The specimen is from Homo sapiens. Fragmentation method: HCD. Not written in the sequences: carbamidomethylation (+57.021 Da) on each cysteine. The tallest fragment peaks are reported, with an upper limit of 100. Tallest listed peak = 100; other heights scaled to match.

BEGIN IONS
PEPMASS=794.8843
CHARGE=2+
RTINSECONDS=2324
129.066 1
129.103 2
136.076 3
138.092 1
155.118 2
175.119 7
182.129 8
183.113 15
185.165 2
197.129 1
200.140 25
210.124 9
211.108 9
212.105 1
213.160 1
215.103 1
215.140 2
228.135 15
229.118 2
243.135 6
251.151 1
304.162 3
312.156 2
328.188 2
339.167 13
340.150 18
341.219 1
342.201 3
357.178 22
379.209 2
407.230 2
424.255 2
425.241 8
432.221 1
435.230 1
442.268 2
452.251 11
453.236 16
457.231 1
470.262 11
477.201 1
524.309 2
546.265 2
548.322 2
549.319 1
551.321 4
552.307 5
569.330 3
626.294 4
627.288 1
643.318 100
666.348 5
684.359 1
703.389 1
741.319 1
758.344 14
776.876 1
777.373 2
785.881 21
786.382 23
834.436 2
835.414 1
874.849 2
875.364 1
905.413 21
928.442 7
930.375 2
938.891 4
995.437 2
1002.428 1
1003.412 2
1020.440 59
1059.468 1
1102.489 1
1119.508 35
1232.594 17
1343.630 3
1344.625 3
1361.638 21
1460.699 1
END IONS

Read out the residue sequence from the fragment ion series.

With m/z 794.8843 and charge 2+, the precursor has a neutral mass of 1587.754 Da.

y series, read from the C-terminus, starting from water plus a proton (19.018):
y1 175.119: +156.101 = R
y2 304.162: +129.043 = E
y3 432.221: +128.059 = Q
y4 546.265: +114.044 = N
y5 643.318: +97.053 = P
y6 758.344: +115.026 = D
y7 905.413: +147.069 = F
y8 1020.440: +115.027 = D
y9 1119.508: +99.068 = V
y10 1232.594: +113.086 = L/I
y11 1361.638: +129.044 = E
y12 1460.699: +99.061 = V
From the last y ion to the whole peptide (MH+): 128.06 = Q

Stepping through the b ions from the N-terminus, beginning from a proton (1.007):
b2 228.135: +227.128 = possibly A + R, or L/I + N, or Q + V
b3 357.178: +129.043 = E
b4 470.262: +113.084 = L/I
b5 569.330: +99.068 = V
b6 684.359: +115.029 = D

The matched peptide reads QVELVDFDPNQER and has a calculated mass of 1587.753 Da. The mass differences alone cannot distinguish L from I.

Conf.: 0.99
Fragment annotation:
175.119 y1
304.162 y2
432.221 y3
546.265 y4
643.318 y5
758.344 y6
905.413 y7
1020.440 y8
1119.508 y9
1232.594 y10
1361.638 y11
1460.699 y12
228.135 b2
357.178 b3
470.262 b4
569.330 b5
684.359 b6
626.294 y5-NH3
741.319 y6-NH3
1002.428 y8-H2O
1003.412 y8-NH3
1102.489 y9-NH3
1343.630 y11-H2O
210.124 b2-H2O
211.108 b2-NH3
339.167 b3-H2O
340.150 b3-NH3
452.251 b4-H2O
453.236 b4-NH3
551.321 b5-H2O
552.307 b5-NH3
666.348 b6-H2O
928.442 b8-H2O
200.140 a2
442.268 a4
785.881 p-H2O 2+
185.165 LV-CO internal
212.105 PN internal
213.160 LV internal
215.103 VD internal
215.140 EL-CO internal
229.118 VE internal
243.135 EL internal
328.188 LVD internal
342.201 VEL internal
457.231 ELVD internal
477.201 VDFD internal
786.382 p-H2O 2+ isotope
1344.625 y11-H2O isotope